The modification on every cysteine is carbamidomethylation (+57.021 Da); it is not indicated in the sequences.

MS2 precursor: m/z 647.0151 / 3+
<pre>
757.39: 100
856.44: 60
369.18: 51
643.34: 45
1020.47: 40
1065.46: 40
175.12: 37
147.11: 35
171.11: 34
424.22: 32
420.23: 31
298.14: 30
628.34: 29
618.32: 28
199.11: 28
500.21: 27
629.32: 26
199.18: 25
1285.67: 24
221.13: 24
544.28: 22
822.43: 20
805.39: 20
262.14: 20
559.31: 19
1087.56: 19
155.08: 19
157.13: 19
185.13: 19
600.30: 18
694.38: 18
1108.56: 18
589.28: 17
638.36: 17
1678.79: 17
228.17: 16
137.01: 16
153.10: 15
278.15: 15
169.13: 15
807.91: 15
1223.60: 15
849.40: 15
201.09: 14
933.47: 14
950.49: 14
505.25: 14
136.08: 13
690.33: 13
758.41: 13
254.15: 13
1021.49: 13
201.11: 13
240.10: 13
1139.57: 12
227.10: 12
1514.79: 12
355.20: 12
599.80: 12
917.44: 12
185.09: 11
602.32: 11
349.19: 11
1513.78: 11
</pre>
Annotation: y1 +K = 147.11, y2 +D = 262.14, y5 +PSI = 559.31, y12 = 1285.67, y12^2 = 643.34, y14 +PM = 1513.78, y14^2 = 757.39, y15^2 +T = 807.91, y16^2 +P = 856.44, b2 +VK = 228.17, y14 iso1 = 1514.79
What it could be: {"VKPTPMPSRPSTTPSIDK": "90%"}
Mods: none; Theoretical neutral mass: 1938.0244 Da; Bond coverage: 7 of 17; Neutral mass: 1938.023 Da; Order not fixed by the main ion series: V1-K2, P5-M6, P7-T13, P14-I16

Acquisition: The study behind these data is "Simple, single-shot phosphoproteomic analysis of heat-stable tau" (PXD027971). The study's record names Macaca mulatta and Rattus norvegicus. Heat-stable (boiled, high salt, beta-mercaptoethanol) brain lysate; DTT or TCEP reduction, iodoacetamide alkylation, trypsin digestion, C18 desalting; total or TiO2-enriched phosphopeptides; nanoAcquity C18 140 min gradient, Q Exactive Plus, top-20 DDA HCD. Sample details: material: dorsolateral prefrontal cortex; time: 15.5 years of age; age group: young; extract: heat-stable fraction, total lysate (unenriched). The digesting enzyme was trypsin.